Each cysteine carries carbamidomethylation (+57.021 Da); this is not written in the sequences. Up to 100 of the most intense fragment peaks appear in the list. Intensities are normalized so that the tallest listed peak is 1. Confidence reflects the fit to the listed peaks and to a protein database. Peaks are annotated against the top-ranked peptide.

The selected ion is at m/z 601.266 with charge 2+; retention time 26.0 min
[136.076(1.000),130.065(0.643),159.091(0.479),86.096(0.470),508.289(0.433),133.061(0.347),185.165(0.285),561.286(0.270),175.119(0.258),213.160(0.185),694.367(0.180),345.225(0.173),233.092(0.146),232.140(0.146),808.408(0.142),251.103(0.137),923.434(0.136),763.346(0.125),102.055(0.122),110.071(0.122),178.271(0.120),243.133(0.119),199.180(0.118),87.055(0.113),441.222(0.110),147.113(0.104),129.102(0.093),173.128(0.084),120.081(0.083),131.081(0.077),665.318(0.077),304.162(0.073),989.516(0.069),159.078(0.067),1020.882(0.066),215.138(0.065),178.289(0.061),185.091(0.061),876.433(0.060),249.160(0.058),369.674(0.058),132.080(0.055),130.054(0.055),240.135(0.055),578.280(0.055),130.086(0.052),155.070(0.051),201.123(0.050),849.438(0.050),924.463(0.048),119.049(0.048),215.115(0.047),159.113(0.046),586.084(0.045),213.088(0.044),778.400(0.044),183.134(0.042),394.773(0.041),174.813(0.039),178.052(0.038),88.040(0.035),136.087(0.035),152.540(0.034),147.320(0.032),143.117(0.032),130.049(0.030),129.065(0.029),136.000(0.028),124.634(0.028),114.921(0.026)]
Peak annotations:
- 175.119: y1 +R
- 232.140: y2 +G
- 345.225: y3 +L
- 508.289: y4 +Y
- 694.367: y5 +W
- 808.408: y6 +N
- 923.434: y7 +D
- 215.115: y2-NH3
- 251.103: a2
- 86.096: imm L/I
- 87.055: imm N
- 88.040: imm D
- 136.076: imm Y
- 159.091: imm W
ID: YDDNWYLGR, firm
Mods: none
Calculated monoisotopic mass: 1200.5200 Da
Backbone bonds with an ion: 7 of 8
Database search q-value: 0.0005
From protein: Nectin-2 (NECTIN2, Q92692)
Protein positions: 268-276
Protein's organism: Homo sapiens
Measured neutral mass: 1200.517 Da
Termini: one end was not made by the enzyme
Residues whose order the peaks leave open: Y1-D2

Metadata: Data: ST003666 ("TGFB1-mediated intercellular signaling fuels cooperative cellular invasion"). This sample is of Homo sapiens origin. Conditioned media from leader and follower cultures; label-free LC-MS/MS proteomics on Orbitrap Fusion Lumos, searched against human UniProtKB/Swiss-Prot. Conditions of this sample: material: conditioned medium; strain: follower subpopulation. Proteins were cut into peptides with trypsin. For these measurements the instrument was Thermo Orbitrap Fusion Lumos Tribrid and fragmentation was done by HCD.